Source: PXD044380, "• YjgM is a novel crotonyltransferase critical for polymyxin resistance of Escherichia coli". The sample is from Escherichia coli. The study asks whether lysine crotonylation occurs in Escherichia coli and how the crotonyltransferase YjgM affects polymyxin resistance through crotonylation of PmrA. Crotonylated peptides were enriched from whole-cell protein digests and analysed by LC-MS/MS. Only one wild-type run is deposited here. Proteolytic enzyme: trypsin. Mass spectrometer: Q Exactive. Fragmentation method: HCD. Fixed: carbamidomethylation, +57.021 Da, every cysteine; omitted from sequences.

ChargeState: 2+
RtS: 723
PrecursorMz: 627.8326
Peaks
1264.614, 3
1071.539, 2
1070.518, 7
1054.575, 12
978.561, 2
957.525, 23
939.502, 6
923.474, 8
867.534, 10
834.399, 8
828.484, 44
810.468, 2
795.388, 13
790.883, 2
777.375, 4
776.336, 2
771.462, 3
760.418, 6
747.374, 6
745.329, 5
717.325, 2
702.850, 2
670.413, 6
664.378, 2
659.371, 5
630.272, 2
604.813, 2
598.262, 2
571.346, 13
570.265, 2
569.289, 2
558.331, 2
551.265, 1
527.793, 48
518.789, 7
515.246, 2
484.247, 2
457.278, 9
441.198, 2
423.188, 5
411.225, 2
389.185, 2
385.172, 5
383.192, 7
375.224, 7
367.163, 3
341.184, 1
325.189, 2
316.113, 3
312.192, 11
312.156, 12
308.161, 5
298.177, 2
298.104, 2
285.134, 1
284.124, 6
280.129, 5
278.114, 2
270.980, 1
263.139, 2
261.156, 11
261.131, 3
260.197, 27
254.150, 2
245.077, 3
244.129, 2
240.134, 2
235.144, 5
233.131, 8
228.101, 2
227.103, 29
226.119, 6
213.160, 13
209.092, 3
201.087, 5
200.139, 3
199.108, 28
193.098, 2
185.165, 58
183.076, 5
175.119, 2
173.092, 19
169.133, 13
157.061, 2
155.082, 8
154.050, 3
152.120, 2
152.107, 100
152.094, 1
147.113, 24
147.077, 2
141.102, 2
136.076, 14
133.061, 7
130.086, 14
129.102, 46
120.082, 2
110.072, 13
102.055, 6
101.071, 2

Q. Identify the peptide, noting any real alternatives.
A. EAPEGTVK[Crotonyl]DIK (prob. 0.99)

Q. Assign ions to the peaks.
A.
- 102.055: a1
- 129.102: y1-H2O
- 130.086: y1-NH3
- 147.113: y1
- 173.092: a2
- 183.076: b2-H2O
- 201.087: b2
- 260.197: y2
- 280.129: b3-H2O
- 284.124: int PEG
- 375.224: y3
- 385.172: int PEGT
- 411.225: int VK[Crotonyl]D
- 518.789: y9-H2O++
- 527.793: y9++
- 571.346: y4
- 670.413: y5
- 771.462: y6
- 810.468: y7-H2O
- 828.484: y7
- 957.525: y8
- 1054.575: y9

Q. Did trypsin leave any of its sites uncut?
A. No site was missed.

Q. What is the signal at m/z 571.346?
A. Assignment for m/z 571.346: y4, i.e. the last 4 residues (KDIK), charge 1+.